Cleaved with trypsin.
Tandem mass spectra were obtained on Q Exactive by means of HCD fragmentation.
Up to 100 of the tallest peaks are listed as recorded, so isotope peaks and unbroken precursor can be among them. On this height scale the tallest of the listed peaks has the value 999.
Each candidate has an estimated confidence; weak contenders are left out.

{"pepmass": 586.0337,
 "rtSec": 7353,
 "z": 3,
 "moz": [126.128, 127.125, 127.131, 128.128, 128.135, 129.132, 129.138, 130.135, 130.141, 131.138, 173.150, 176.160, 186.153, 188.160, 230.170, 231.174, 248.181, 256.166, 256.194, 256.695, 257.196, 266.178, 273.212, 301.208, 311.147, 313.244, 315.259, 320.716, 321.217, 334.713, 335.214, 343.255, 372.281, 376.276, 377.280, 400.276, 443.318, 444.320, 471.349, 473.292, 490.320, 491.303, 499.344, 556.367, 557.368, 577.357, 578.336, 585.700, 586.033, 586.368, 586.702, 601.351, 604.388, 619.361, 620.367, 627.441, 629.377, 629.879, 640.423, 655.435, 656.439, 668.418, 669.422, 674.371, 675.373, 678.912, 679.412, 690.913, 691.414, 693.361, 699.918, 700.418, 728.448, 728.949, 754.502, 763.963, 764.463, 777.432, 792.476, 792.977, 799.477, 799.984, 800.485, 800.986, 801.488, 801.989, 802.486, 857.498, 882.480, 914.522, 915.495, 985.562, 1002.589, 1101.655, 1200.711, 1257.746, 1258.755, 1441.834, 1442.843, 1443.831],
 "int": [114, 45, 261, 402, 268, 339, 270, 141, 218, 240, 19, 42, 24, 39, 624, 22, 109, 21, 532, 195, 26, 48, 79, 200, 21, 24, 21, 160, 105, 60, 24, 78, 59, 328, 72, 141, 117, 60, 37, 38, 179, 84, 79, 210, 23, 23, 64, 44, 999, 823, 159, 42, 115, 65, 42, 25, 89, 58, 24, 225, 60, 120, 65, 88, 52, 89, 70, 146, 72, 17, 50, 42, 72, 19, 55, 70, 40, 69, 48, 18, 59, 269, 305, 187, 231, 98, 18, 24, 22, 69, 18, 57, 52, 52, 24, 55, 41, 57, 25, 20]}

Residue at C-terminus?
Lysine (K).

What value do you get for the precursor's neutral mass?
M = (m/z − 1.00728) × 3 = 1755.079 Da.

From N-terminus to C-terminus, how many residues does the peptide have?
Peptide length = 14 residues.

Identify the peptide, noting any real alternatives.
{"[+229.1629]-AVVGVVAGGGRIDK[+229.1629]": "99%"}

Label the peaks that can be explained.
376.276,y1
491.303,y2
604.388,y3
1002.589,y8
1101.655,y9
1257.746,y11
629.377,y11^2
678.912,y12^2
728.448,y13^2
301.208,b1
400.276,b2
499.344,b3
556.367,b4
655.435,b5
754.502,b6
690.913,b13^2
473.292,y2-H2O
800.485,y5-NH3
857.498,y6-NH3
914.522,y7-NH3
985.562,y8-NH3
273.212,a1
372.281,a2
471.349,a3
627.441,a5
586.033,prec^3
256.166,int. VVG
230.170,intact tag
126.128,reporter
127.125,reporter
127.131,reporter
128.128,reporter
128.135,reporter
129.132,reporter
129.138,reporter
130.135,reporter
130.141,reporter
131.138,reporter
231.174,intact tag+i
377.280,y1+i
557.368,b4+i
586.368,prec^3+i
586.702,prec^3+2i
629.879,y11^2+i
656.439,b5+i
679.412,y12^2+i
691.414,b13^2+i
728.949,y13^2+i
801.488,y5-NH3+i
802.486,y5-NH3+2i
1258.755,y11+i